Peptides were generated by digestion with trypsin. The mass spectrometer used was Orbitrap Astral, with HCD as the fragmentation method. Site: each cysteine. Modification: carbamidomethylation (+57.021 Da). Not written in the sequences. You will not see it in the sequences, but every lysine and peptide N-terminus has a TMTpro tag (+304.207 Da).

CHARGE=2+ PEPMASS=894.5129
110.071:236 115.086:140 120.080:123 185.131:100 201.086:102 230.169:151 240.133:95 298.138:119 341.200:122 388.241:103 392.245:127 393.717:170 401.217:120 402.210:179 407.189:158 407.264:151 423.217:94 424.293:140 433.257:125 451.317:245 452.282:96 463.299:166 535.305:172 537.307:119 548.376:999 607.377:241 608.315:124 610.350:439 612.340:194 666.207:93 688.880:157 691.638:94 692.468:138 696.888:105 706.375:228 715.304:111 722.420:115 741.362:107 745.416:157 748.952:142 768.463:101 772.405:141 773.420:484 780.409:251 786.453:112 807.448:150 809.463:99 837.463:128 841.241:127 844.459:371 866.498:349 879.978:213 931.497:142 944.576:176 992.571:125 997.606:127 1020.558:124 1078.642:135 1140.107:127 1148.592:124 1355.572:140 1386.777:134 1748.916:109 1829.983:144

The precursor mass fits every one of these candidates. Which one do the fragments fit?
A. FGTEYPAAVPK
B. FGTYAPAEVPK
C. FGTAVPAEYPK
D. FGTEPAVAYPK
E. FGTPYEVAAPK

Candidate B: FGTYAPAEVPK.

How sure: 0.99
Fragment matches:
immonium F: 120.080
internal-APA: 240.133
a1: 424.293
y1: 451.317
b1: 452.282
y2: 548.376
b3: 610.350
b4: 773.420
b5: 844.459
y6: 944.576
y7-H2O: 997.606